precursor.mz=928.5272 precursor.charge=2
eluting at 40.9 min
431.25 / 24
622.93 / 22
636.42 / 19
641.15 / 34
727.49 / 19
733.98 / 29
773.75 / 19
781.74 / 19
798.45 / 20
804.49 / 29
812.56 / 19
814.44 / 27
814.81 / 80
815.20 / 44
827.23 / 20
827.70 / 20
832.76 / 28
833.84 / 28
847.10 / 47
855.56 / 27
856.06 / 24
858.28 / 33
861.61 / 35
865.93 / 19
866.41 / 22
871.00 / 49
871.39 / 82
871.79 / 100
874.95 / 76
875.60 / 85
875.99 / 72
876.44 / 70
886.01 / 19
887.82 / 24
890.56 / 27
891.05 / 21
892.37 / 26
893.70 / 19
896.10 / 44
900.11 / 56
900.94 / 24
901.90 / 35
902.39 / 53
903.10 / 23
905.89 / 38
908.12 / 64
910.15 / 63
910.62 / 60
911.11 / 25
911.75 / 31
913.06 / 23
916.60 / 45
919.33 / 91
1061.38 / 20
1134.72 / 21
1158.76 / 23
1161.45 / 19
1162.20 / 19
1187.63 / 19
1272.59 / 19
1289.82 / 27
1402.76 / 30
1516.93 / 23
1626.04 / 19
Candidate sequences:
* VKLLIQNQDEMLKAGR [low]
* VKLLIQNQDEMIKAGR [low]
Labelled peaks, taking the likeliest candidate: 431.25 y4+; 804.49 y7+; 1161.45 y10+; 1289.82 y11+; 1402.76 y12+; 814.81 y14++; 1272.59 y11-NH3+; 636.42 y11-H2O++

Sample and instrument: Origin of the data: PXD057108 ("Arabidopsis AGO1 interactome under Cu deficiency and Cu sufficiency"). The biological source of the sample is Arabidopsis thaliana. Sample conditions: strain: Col-0; material: seedlings; time: 12 days growth; extract: Strep-Tactin affinity purification of TST-AGO1 complexes. Proteins were proteolysed with trypsin. Mass spectrometer Orbitrap Fusion, fragmentation CID. Fragment masses are of low resolution, good to about 0.5 m/z.